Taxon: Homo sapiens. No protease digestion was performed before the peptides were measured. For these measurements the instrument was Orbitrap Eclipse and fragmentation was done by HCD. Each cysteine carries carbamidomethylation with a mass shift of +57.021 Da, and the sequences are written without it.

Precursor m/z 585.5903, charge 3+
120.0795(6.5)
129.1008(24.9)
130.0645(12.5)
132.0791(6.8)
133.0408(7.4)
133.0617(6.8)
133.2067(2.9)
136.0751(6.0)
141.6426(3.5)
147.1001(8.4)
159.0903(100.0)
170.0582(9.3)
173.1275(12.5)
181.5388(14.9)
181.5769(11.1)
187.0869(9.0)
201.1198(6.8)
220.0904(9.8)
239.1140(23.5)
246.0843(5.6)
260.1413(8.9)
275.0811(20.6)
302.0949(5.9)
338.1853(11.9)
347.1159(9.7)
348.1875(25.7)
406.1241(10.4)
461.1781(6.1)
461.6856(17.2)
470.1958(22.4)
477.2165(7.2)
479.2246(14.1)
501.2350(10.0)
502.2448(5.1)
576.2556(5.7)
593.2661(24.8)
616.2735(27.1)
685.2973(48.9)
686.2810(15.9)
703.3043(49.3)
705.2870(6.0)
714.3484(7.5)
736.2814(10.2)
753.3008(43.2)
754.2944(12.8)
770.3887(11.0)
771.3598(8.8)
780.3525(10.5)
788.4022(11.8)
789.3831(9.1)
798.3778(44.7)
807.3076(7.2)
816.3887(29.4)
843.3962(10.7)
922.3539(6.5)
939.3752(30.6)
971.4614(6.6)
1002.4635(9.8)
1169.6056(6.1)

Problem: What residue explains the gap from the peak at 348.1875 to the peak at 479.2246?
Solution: Delta = 131.0371; match: methionine (M) (residue mass 131.0405).

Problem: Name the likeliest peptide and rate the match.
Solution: HTVYDSIWCNMKSN
Chance of being right: 0.99

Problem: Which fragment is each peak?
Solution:
133.0617	y1
136.0751	immonium Y
159.0903	immonium W
220.0904	y2
239.1140	b2
260.1413	internal MK
275.0811	internal CN
338.1853	b3
347.1159	internal WC
348.1875	y3
406.1241	internal CNM
461.6856	y7-NH3^2+
470.1958	y7^2+
479.2246	y4
576.2556	y5-NH3
593.2661	y5
616.2735	b5
685.2973	b6-H2O
703.3043	b6
736.2814	y6-NH3
753.3008	y6
798.3778	b7-H2O
816.3887	b7
922.3539	y7-NH3
939.3752	y7
1002.4635	b8

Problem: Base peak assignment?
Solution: m/z 159.0903 represents immonium W, namely the immonium ion of tryptophan.

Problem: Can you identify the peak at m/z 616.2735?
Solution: m/z 616.2735 is labelled b5, which refers to the first 5 residues (HTVYD), charge 1+.

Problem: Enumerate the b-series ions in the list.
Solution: b2, b3, b5, b6, b7 and b8.